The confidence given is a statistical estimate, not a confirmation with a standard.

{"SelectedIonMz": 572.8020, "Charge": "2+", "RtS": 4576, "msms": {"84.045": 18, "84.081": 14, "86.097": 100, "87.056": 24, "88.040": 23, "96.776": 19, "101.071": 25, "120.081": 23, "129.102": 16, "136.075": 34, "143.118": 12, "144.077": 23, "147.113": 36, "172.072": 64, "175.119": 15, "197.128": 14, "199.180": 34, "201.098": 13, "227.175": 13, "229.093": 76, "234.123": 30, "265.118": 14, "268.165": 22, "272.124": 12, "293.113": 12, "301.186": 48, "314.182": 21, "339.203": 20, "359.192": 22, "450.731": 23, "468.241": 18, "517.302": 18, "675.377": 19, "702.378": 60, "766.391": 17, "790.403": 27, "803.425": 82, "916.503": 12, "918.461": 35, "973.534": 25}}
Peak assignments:
y1+: 147.113
y5+: 517.302
y7+: 702.378
y8+: 803.425
y9+: 916.503
y10+: 973.534
b2+: 172.072
b3+: 229.093
y1-H2O+: 129.102
a1+: 87.056
a2+: 144.077
a3+: 201.098
immonium Q-NH3: 84.045
immonium K-NH3: 84.081
immonium L/I: 86.097
immonium D: 88.040
immonium Q: 101.071
Candidates: {"[+57.0215]-GGGLTGQADAIK": "likely, 65%", "other": "long shot, 35%"}
Precursor neutral mass: 1143.589 Da

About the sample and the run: The enzyme used for digestion was trypsin. Acquisition: HCD on Q Exactive.